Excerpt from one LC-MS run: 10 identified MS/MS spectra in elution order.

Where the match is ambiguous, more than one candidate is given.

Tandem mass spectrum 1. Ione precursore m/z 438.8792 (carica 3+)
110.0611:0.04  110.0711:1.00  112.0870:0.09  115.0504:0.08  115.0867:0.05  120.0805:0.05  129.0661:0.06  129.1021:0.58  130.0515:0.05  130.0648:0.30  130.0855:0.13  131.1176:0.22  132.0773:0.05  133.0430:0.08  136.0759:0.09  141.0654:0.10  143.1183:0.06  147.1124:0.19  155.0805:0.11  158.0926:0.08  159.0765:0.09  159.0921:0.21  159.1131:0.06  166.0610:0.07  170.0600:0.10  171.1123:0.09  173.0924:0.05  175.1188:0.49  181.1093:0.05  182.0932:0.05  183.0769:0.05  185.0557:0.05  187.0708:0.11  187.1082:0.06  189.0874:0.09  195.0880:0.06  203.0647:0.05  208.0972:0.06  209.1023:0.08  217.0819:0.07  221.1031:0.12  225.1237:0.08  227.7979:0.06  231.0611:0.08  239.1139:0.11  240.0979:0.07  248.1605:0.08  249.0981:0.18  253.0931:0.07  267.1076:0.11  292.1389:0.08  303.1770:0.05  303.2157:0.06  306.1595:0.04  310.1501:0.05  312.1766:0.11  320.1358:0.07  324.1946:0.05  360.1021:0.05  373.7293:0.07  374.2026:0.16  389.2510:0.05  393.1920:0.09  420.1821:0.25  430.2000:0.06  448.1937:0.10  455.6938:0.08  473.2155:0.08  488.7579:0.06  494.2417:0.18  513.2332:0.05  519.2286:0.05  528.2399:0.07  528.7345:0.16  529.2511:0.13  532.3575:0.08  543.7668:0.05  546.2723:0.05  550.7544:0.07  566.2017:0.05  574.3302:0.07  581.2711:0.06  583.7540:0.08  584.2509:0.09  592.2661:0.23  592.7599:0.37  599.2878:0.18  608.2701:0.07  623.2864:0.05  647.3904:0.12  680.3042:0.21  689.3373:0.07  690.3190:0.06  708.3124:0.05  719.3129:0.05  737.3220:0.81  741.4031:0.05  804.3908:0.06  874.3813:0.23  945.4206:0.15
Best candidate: LQQAHGGETSMR
Estimated probability: 99%
Protein's organism: Mus musculus
Peak assignments:
H immonium	110.0711
R-NH3 immonium	112.0870
y1-NH3	158.0926
y1	175.1188
b2-NH3	225.1237
y4-NH3++	239.1139
y2	306.1595
y3	393.1920
y9++	473.2155
y4	494.2417
y10-H2O++	528.2399
y10-NH3++	528.7345
y11-H2O++	592.2661
y11-NH3++	592.7599
y5	623.2864
y6	680.3042
y7-H2O	719.3129
y7	737.3220
y8	874.3813
y9	945.4206

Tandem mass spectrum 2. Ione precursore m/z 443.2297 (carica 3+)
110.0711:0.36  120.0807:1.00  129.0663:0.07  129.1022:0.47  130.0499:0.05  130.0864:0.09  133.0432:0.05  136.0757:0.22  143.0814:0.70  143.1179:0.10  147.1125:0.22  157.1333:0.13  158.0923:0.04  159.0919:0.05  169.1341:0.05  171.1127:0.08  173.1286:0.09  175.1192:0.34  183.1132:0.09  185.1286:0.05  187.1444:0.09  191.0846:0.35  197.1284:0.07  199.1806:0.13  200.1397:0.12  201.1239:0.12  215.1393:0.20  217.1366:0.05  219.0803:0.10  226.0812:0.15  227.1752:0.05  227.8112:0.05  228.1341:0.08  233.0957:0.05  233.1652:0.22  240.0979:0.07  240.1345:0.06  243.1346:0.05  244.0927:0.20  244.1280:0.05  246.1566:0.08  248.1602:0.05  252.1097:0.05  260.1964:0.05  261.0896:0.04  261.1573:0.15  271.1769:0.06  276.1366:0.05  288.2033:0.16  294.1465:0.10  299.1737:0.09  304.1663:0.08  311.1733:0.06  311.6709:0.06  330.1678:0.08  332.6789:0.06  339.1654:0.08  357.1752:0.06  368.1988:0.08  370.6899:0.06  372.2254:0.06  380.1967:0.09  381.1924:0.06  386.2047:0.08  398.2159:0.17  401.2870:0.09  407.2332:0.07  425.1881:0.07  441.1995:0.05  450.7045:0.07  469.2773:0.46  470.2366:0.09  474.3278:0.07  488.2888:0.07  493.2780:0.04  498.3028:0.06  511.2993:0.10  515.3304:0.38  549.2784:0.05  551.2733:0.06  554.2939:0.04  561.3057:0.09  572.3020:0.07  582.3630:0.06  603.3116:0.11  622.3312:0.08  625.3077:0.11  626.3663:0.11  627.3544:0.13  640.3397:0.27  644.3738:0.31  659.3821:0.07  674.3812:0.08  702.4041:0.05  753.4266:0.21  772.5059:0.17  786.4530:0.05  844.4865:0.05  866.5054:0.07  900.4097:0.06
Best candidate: SMENLIELHNK
Estimated probability: 90%
Protein's organism: Mus musculus
Peak assignments:
H immonium	110.0711
y1-H2O	129.1022
y1-NH3	130.0864
y1	147.1125
a2	191.0846
b2	219.0803
y2-NH3	244.1280
y2	261.1573
y5-H2O++	311.6709
y3-NH3	381.1924
y3	398.2159
y4	511.2993
y5-H2O	622.3312
y5	640.3397
y6	753.4266
y7	866.5054

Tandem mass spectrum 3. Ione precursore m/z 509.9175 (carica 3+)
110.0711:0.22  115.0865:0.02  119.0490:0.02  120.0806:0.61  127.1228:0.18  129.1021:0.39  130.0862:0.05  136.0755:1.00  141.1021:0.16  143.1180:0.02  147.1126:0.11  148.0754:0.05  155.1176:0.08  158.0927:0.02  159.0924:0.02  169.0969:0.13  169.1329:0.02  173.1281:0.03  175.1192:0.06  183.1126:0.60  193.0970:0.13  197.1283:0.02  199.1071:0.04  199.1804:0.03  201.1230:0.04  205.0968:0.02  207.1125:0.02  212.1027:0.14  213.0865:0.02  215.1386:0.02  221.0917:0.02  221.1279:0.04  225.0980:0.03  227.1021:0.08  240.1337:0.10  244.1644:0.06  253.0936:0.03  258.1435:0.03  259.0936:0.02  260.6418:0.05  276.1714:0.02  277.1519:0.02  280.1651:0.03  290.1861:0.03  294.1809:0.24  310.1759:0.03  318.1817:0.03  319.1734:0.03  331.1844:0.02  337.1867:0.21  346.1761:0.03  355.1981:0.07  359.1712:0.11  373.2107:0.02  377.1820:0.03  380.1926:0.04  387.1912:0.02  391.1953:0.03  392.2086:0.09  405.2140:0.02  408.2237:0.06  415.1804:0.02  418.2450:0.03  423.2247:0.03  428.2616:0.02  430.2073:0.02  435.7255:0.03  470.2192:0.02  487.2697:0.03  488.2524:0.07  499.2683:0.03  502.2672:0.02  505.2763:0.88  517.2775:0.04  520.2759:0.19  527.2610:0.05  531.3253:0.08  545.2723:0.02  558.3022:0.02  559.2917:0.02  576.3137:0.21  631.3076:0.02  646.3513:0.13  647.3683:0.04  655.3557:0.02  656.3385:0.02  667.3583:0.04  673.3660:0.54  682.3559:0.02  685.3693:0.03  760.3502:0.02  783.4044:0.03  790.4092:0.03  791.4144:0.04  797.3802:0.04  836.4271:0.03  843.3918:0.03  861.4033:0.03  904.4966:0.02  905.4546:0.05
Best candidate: IKEEMETFPEKF
Estimated probability: 90%
Protein's organism: Mus musculus
Peak assignments:
F immonium	120.0806
y1-H2O	148.0754
y4++	260.6418
y2-H2O	276.1714
y2-NH3	277.1519
y2	294.1809
y3-H2O	405.2140
y3	423.2247
y4-H2O	502.2672
y4	520.2759
b5	631.3076
b6	760.3502
b7-H2O	843.3918
b7	861.4033

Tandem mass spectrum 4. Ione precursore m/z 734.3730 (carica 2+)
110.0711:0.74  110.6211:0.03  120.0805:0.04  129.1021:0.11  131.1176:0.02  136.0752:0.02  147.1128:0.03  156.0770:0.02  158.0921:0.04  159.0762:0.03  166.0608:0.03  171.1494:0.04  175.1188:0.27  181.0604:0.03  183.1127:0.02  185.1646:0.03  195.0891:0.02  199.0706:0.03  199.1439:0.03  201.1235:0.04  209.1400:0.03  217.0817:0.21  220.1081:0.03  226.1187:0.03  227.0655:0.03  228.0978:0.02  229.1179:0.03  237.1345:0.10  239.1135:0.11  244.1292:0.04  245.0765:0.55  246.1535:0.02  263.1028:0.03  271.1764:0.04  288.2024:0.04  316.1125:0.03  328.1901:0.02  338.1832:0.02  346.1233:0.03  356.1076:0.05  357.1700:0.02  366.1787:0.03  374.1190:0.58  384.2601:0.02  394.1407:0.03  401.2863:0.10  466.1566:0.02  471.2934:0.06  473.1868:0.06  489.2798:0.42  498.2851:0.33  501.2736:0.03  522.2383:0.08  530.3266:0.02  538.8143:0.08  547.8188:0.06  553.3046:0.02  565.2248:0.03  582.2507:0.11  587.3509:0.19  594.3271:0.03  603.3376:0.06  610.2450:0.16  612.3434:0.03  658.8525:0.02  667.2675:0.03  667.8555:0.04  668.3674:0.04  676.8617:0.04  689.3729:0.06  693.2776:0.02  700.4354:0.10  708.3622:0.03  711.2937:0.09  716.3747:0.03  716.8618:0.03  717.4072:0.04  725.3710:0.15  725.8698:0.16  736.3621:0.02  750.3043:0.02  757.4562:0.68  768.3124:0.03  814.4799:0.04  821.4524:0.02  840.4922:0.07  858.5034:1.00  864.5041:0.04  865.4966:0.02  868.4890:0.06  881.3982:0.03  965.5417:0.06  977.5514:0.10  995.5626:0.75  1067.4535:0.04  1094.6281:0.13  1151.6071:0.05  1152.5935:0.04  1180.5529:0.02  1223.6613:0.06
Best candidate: DEEVHTGLGELLR
Estimated probability: 99%
Protein's organism: Mus musculus
Peak assignments:
H immonium	110.0711
y1-NH3	158.0921
int. TG	159.0762
y1	175.1188
int. EV-CO	201.1235
int. VH-CO	209.1400
a2	217.0817
b2-H2O	227.0655
int. EV	229.1179
int. VH	237.1345
int. HT	239.1135
b2	245.0765
y2-NH3	271.1764
y2	288.2024
int. VHT	338.1832
a3	346.1233
b3-H2O	356.1076
int. EVH	366.1787
b3	374.1190
y3-NH3	384.2601
y3	401.2863
b4	473.1868
y9-H2O++	489.2798
y9++	498.2851
y4	530.3266
y10-H2O++	538.8143
y10++	547.8188
a5	582.2507
y5	587.3509
y11-H2O++	603.3376
b5	610.2450
y11++	612.3434
y12-H2O++	667.8555
y12++	676.8617
b6-H2O	693.2776
y6	700.4354
b6	711.2937
p-H2O++	725.3710
p-H2O++ isotope	725.8698
b7-H2O	750.3043
y7	757.4562
b7	768.3124
y8-H2O	840.4922
y8	858.5034
b8	881.3982
y9-H2O	977.5514
y9	995.5626
b10	1067.4535
y10	1094.6281
b11	1180.5529

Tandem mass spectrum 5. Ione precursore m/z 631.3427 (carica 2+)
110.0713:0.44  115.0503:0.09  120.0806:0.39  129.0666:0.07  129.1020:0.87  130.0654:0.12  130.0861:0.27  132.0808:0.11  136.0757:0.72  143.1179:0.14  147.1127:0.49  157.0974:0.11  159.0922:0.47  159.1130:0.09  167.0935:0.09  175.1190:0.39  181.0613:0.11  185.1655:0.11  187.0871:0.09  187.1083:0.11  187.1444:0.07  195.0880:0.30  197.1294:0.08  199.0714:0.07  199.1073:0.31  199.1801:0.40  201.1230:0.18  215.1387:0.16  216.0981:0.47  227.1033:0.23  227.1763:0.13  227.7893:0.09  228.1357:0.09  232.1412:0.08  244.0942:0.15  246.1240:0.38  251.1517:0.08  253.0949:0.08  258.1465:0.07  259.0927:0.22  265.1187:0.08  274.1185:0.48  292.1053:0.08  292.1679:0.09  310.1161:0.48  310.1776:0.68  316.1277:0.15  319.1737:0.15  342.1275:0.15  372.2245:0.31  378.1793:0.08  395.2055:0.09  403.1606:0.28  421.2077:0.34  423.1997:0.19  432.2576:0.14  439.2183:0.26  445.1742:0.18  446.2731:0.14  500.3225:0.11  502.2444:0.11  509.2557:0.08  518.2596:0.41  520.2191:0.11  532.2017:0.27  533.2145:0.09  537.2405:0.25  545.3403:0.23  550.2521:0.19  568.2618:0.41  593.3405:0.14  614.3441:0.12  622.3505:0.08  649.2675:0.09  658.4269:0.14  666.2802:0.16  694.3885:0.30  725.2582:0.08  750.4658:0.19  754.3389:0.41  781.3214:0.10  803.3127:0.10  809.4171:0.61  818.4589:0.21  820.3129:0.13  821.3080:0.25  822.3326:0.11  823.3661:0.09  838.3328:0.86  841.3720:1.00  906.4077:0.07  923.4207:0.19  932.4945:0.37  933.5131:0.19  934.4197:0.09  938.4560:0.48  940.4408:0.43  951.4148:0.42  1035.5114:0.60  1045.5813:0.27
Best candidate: LLPEDTFTVAR
Estimated probability: 99%
Protein's organism: Mus musculus
Peak assignments:
F immonium	120.0806
y1	175.1190
a2	199.1801
b2	227.1763
y4	446.2731
y9-H2O++	509.2557
y9++	518.2596
y5	593.3405
y6	694.3885
y7	809.4171
y8	938.4560
y9	1035.5114
Probably co-isolated: GHDLNEDGLVSWEEYK (3+, m/z 630.95): y1 147.1127, b2 195.0880, b3 310.1161, y2 310.1776, b4 423.1997, y3 439.2183, b5 537.2405, y4 568.2618, b6 666.2802, y5 754.3389, b8 838.3328, y6 841.3720, y7 940.4408, b9 951.4148

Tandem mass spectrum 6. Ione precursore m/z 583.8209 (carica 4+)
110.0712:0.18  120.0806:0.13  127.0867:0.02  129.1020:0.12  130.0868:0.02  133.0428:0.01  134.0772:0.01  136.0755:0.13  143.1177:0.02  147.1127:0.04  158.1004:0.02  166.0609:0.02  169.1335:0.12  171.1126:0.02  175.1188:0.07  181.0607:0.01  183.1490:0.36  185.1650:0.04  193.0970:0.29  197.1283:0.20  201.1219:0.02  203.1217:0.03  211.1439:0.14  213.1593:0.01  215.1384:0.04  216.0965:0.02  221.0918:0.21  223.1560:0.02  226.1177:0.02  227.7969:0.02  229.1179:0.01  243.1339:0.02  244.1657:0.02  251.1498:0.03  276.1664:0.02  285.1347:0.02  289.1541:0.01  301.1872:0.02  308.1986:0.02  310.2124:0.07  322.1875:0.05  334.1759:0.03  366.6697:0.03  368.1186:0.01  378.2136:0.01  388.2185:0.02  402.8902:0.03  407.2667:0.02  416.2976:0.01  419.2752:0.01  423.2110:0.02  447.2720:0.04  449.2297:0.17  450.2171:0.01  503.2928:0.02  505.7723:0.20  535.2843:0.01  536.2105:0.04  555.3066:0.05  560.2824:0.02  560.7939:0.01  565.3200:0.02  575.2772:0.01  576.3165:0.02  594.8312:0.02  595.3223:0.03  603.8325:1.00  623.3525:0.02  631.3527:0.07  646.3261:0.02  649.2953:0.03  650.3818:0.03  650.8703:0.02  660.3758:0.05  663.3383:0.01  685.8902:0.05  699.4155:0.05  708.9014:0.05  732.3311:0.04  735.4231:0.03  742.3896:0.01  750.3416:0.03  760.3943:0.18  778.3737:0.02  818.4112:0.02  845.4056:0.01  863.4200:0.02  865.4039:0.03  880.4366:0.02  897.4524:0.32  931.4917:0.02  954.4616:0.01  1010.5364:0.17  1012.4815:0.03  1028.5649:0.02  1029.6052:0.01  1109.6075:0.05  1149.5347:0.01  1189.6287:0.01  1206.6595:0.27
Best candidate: HDDPALTLVAGLTSNKPADKLR
Estimated probability: 90%
Protein's organism: Mus musculus
Peak assignments:
H immonium	110.0712
y1	175.1188
b7-H2O++	366.6697
b3	368.1186
y3	416.2976
b8-H2O++	423.2110
b5	536.2105
y10++	565.3200
b6	649.2953
y13++	685.8902
y6	699.4155
b7-H2O	732.3311
y14++	735.4231
b7	750.3416
b8-H2O	845.4056
b8	863.4200

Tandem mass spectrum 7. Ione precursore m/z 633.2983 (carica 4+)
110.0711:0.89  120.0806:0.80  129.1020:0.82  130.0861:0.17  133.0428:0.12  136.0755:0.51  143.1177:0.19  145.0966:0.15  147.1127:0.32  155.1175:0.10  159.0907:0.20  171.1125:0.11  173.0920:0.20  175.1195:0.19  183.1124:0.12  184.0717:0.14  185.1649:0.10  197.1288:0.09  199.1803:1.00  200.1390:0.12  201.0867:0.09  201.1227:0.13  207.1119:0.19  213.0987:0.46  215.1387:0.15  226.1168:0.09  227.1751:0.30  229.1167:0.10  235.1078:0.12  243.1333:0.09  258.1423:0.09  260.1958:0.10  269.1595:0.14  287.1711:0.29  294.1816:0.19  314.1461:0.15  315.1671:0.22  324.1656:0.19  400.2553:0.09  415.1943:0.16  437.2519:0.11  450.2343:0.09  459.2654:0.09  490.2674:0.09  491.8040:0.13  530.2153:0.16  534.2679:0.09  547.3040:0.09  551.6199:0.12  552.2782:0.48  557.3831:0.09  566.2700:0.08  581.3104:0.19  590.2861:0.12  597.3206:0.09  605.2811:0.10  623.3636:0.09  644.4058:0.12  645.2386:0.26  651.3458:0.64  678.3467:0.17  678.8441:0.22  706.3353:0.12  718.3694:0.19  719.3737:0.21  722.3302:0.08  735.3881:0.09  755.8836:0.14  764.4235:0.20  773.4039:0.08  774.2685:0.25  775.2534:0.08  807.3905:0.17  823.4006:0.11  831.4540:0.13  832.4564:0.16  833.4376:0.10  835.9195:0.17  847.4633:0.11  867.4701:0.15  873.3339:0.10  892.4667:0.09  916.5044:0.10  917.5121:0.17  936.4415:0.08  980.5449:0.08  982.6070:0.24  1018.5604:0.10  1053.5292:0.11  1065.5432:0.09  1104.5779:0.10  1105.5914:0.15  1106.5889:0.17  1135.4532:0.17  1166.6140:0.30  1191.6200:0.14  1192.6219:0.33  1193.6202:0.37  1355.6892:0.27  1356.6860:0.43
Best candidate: VSHIDVITAEMAKDFVEDDTTHG
Estimated probability: 99%
Protein's organism: Mus musculus
Peak assignments:
H immonium	110.0711
F immonium	120.0806
y2	213.0987
y3	314.1461
int. AKD	315.1671
b3	324.1656
y4	415.1943
b4	437.2519
int. KDFV	490.2674
y5	530.2153
b5-H2O	534.2679
b5	552.2782
y6	645.2386
b6	651.3458
b14++	755.8836
b7	764.4235
b8-H2O	847.4633
b10	1065.5432
y10	1135.4532
Probably co-isolated: ILGSGIYSSSVLHGMVFK (3+, m/z 632.34): y1 147.1127, b2 227.1751, y2 294.1816, y5 581.3104, y6 718.3694, y7 831.4540, y11 1191.6200

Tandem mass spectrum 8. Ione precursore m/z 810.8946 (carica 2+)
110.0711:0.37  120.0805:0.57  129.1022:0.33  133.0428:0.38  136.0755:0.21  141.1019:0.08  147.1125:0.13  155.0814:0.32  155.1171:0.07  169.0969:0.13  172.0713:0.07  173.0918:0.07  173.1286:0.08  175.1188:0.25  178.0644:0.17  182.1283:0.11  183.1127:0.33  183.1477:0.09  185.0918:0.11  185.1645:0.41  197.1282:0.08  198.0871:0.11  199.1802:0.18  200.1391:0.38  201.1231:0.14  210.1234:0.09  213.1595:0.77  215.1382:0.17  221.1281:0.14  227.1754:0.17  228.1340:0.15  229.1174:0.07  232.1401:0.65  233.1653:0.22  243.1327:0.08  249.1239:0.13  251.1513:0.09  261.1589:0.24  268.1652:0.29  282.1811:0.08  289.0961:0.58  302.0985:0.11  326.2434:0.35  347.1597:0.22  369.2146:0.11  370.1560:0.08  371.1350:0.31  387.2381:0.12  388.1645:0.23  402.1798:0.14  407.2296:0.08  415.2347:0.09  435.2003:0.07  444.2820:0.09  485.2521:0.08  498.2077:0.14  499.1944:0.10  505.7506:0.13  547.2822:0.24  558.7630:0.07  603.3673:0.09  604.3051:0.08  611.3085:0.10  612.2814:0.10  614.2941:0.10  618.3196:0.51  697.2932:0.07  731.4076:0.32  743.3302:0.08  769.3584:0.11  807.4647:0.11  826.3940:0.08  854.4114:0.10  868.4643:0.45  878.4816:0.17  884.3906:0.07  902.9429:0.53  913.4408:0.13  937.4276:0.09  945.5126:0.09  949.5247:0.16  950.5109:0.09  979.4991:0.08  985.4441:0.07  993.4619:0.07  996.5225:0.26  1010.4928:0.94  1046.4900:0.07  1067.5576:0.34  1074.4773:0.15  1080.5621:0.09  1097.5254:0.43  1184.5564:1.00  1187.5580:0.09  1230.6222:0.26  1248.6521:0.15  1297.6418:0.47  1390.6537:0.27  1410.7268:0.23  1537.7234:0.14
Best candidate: ADDAPAMAAGFPFALR
Estimated probability: 90%
Protein's organism: Mus musculus
Peak assignments:
F immonium	120.0805
y1	175.1188
b3	302.0985
y5	603.3673
y8	878.4816
y9	949.5247
y10	1080.5621
y12	1248.6521

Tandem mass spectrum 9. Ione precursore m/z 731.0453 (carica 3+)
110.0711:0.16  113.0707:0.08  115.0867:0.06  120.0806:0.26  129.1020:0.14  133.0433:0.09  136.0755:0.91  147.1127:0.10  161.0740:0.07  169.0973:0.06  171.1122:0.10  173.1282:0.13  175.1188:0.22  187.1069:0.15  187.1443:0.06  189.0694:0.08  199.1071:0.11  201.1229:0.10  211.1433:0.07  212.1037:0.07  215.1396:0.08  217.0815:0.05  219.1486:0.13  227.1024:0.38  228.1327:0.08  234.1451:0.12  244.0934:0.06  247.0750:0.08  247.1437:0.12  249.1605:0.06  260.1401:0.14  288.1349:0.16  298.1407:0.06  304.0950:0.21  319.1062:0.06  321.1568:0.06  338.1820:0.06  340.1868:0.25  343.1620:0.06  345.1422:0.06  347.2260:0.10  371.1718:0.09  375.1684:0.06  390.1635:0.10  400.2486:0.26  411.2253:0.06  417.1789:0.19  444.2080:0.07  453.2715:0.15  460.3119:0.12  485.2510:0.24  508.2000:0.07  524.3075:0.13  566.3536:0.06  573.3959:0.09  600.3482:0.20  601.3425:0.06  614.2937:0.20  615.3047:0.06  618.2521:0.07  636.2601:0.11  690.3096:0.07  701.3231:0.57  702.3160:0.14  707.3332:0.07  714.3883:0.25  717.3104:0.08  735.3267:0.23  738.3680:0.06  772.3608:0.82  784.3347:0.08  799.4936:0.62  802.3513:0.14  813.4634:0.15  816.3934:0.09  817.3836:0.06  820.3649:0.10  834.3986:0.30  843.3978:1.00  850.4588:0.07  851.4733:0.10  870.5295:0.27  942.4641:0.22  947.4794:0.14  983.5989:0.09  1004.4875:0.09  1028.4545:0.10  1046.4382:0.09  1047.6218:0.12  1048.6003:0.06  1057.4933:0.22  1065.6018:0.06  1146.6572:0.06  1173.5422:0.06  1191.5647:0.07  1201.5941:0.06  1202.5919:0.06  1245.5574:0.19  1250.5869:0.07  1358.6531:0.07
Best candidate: VFVSTDDLLDC[Carbamidomethyl]LVNPQVTR
Estimated probability: 90%
Protein's organism: Mus musculus
Peak assignments:
F immonium	120.0806
C(cam) immonium	133.0433
y1	175.1188
a2	219.1486
b2	247.1437
y5	600.3482
y6	714.3883
y7	813.4634
y10	1201.5941
y10 isotope	1202.5919
Probably co-isolated: AGYTDQVVIGMDVAASEFYR (3+, m/z 731.35): y2 338.1820, y3 485.2510, b5 508.2000, y4 614.2937, b6 636.2601, y5 701.3231, b7 735.3267, y6 772.3608, b8 834.3986, y7 843.3978, y8 942.4641, b9 947.4794, y9 1057.4933, y11 1245.5574

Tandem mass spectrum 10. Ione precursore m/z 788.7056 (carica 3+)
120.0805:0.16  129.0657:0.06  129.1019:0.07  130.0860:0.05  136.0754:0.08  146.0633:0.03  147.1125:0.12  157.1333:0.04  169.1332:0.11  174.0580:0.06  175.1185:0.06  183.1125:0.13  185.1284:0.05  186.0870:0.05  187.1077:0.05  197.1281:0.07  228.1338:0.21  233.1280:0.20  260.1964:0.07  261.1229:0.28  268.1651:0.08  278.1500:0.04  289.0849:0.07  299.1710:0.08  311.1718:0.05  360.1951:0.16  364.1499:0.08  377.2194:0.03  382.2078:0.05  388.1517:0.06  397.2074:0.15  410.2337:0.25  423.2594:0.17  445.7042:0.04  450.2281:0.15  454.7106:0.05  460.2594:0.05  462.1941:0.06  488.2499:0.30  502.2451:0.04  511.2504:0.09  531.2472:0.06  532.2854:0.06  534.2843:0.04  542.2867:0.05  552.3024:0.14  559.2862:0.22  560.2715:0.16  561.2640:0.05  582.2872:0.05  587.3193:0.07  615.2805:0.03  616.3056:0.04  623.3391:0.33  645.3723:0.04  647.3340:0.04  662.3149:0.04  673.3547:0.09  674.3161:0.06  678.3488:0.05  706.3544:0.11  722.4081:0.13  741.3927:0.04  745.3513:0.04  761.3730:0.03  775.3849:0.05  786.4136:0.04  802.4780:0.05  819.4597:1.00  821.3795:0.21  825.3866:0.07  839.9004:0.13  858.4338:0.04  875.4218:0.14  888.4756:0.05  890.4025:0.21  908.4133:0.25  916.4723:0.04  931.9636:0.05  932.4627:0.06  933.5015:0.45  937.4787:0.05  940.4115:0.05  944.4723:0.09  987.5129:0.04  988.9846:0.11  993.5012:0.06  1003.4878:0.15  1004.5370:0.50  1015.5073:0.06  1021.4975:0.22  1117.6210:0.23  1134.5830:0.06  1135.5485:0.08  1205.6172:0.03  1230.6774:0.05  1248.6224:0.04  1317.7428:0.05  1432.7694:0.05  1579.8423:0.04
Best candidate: [Acetyl]-MDVNLAPLRAWDDFFPGSDR
Estimated probability: 90%
Protein's organism: Mus musculus
Peak assignments:
F immonium	120.0805
a1	146.0633
b1	174.0580
y1	175.1185
b2	289.0849
b3	388.1517
y8-NH3++	462.1941
y5	531.2472
b5	615.2805
y7	825.3866
y14++	839.9004
y15++	875.4218
y16++	931.9636
y16++ isotope	932.4627
y8	940.4115
y17++	988.9846
Probably co-isolated: GAVPYVQAFDSLLANPVAEYLK (3+, m/z 789.08): b2 129.0657, y1 147.1125, b3 228.1338, y2 260.1964, y3 423.2594, b5 488.2499, y4 552.3024, b6 587.3193, y5 623.3391, y6 722.4081, b8 786.4136, y7 819.4597, y8 933.5015, y9 1004.5370, y10 1117.6210, b12 1248.6224, y12 1317.7428, y13 1432.7694, y14 1579.8423

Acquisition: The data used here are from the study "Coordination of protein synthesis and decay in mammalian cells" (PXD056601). organism=Mus musculus. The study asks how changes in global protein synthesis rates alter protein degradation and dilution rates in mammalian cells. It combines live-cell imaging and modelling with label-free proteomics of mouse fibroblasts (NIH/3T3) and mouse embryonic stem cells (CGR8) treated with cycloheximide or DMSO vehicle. Proteins were subjected to digestion with trypsin. MS instrument: Orbitrap Exploris 480 | fragmentation: HCD.